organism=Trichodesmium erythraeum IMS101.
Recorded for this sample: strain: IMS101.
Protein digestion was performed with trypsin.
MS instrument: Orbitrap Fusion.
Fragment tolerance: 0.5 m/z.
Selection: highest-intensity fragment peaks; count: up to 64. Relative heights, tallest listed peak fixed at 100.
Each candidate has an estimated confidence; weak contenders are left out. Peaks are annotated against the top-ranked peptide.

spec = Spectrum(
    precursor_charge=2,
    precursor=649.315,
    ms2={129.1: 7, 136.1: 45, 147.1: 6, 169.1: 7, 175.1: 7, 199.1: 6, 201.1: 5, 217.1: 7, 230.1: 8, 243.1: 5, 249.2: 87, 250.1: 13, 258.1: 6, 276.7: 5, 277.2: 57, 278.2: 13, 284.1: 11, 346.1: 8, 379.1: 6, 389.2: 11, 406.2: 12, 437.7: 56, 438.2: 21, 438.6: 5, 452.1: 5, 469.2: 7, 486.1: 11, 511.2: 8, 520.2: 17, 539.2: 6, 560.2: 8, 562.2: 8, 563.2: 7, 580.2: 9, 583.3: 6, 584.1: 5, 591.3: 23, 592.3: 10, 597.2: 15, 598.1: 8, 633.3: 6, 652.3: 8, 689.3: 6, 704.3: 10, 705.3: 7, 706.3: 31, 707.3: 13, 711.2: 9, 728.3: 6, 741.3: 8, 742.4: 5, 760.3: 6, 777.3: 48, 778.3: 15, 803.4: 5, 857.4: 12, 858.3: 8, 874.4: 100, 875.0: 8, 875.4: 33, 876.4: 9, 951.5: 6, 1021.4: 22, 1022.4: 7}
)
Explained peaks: 147.1 [y1 +K]; 520.2 [y4 +NQM]; 591.3 [y5 +A]; 706.3 [y6 +D]; 777.3 [y7 +A]; 874.4 [y8 +P]; 437.7 [y8++]; 1021.4 [y9 +F]; 511.2 [y9++]; 277.2 [b2 +LY]; 129.1 [y1-H2O]; 857.4 [y8-NH3]; 249.2 [a2]; 389.2 [y3-NH3 or y7++]; 406.2 [y3 or b3-H2O]; 136.1 [imm Y]; 858.3 [y8-NH3 13C]; 1022.4 [y9 13C]
Assignment: LYFPADANQMK
Estimated confidence: 0.99
Lower-ranked matches: none in contention
Modified residues: none; From protein: Transketolase-like (Tery_0721, Q118C1); Observed mass: 1296.615 Da